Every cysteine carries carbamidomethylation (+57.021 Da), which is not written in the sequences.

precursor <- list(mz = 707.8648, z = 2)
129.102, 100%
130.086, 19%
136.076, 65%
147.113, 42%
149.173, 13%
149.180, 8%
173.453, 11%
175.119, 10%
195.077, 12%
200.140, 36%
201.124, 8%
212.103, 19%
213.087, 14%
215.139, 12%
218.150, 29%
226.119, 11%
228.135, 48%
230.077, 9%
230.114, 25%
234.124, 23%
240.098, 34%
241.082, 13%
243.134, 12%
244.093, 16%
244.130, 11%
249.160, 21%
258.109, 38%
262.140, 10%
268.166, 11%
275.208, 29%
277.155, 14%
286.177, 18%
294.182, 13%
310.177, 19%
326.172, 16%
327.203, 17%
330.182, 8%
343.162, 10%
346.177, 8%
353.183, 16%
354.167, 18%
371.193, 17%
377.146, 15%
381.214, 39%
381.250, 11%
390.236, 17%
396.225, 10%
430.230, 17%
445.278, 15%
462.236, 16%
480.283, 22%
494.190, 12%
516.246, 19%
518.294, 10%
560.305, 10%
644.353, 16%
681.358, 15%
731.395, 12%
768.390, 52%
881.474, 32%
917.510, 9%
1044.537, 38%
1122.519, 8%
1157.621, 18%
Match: QEIYISYQDKK (very strong)
PTMs: none
Chemical formula: C64H99N15O21
Theoretical neutral mass: 1413.7140 Da
Intensity explained: 56%
Taxon: Fusobacterium nucleatum
Observed mass: 1413.715 Da
Residues the ladder does not order: Q1-E2
Peak labels:
129.102, 100% "y_1-H2O"
130.086, 19% "y_1-NH3"
136.076, 65% "Y immonium"
147.113, 42% "y_1"
149.173, 13% "n/a"
149.180, 8% "n/a"
173.453, 11% "n/a"
175.119, 10% "n/a"
195.077, 12% "n/a"
200.140, 36% "n/a"
201.124, 8% "int. IS"
212.103, 19% "n/a"
213.087, 14% "n/a"
215.139, 12% "int. EI-CO"
218.150, 29% "n/a"
226.119, 11% "n/a"
228.135, 48% "n/a"
230.077, 9% "n/a"
230.114, 25% "a_2"
234.124, 23% "n/a"
240.098, 34% "b_2-H2O"
241.082, 13% "b_2-NH3"
243.134, 12% "int. EI"
244.093, 16% "int. QD"
244.130, 11% "int. DK"
249.160, 21% "int. IY-CO"
258.109, 38% "b_2"
262.140, 10% "n/a"
268.166, 11% "n/a"
275.208, 29% "y_2"
277.155, 14% "int. IY"
286.177, 18% "n/a"
294.182, 13% "n/a"
310.177, 19% "n/a"
326.172, 16% "n/a"
327.203, 17% "n/a"
330.182, 8% "n/a"
343.162, 10% "n/a"
346.177, 8% "n/a"
353.183, 16% "b_3-H2O"
354.167, 18% "b_3-NH3"
371.193, 17% "b_3"
377.146, 15% "n/a"
381.214, 39% "n/a"
381.250, 11% "n/a"
390.236, 17% "y_3"
396.225, 10% "n/a"
430.230, 17% "n/a"
445.278, 15% "n/a"
462.236, 16% "n/a"
480.283, 22% "n/a"
494.190, 12% "int. SYQD"
516.246, 19% "b_4-H2O"
518.294, 10% "y_4"
560.305, 10% "n/a"
644.353, 16% "n/a"
681.358, 15% "y_5"
731.395, 12% "n/a"
768.390, 52% "y_6"
881.474, 32% "y_7"
917.510, 9% "n/a"
1044.537, 38% "y_8"
1122.519, 8% "b_9-H2O"
1157.621, 18% "y_9"

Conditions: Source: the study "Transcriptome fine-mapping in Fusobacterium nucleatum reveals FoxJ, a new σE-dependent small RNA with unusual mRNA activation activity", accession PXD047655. Taxon: Fusobacterium nucleatum subsp. nucleatum ATCC 23726. Sample conditions: strain: ATCC 23726; material: cells; genome: NZ_CP028109.1. Proteolytic enzyme: trypsin. Instrument: Orbitrap Fusion; fragmentation: HCD.